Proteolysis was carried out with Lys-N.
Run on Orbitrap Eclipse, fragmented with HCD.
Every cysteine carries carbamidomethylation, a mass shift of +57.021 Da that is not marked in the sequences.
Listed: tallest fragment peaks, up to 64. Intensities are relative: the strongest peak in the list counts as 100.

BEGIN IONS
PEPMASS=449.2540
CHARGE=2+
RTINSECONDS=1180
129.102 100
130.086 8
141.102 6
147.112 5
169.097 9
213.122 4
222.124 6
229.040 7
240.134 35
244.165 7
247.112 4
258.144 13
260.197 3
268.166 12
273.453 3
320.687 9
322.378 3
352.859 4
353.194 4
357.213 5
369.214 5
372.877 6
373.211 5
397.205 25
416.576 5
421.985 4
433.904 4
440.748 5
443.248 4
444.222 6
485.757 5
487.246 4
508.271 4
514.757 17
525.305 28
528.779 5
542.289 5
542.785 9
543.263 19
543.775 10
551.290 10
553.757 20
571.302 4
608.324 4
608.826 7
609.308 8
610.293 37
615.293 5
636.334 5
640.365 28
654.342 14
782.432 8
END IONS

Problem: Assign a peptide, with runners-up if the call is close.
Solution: KEPAVEKP 98%

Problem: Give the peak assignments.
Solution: b2-H2O at 240.134 | y2 at 244.165 | b2 at 258.144 | internal PAV at 268.166 | y6^2 at 320.687 | internal VEK at 357.213 | y3 at 373.211 | internal EPAV at 397.205 | precursor-NH3^2 at 440.748 | b5-NH3 at 508.271 | b5 at 525.305 | b6-H2O at 636.334 | y6 at 640.365 | b6 at 654.342 | b7 at 782.432

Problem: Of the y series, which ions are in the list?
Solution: y2, y3 and y6.